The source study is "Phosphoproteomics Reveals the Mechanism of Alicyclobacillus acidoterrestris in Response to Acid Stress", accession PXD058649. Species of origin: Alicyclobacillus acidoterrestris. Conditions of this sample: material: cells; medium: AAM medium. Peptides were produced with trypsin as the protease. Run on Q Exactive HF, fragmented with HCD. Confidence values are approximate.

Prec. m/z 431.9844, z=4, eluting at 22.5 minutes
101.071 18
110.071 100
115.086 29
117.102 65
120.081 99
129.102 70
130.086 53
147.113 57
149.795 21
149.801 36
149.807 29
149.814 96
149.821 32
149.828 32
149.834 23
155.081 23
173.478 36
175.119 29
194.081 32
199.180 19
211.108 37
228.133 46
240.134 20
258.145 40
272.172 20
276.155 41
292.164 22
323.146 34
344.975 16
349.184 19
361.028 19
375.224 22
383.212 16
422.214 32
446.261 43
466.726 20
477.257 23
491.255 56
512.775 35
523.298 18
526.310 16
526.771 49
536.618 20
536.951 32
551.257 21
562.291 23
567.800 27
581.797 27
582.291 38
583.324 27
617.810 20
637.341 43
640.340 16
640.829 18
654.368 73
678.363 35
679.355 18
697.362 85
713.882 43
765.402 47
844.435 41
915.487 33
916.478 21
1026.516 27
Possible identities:
  VQAALRNQFGGHAVEK 0.99
Precursor mass error: -1.9 ppm; Explained intensity: 42%; Bonds covered: 11 of 15; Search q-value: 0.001; Neutral mass: 1723.908 Da; Stretches of unproven order: V1-Q2, L5-Q8
Fragment ions: 101.071 is imm(Q), 110.071 is imm(H), 120.081 is imm(F), 129.102 is y1-18, 130.086 is y1-17, 147.113 is y1, 211.108 is b2-17, 228.133 is b2, 258.145 is y2-18, 276.155 is y2, 292.164 is y5(2+), 323.146 is int(GGHA), 349.184 is y7(2+), 375.224 is y3, 446.261 is y4, 583.324 is y5, 640.340 is y6, 678.363 is y12(2+), 679.355 is y7-18, 697.362 is y7, 713.882 is y13(2+), 844.435 is y8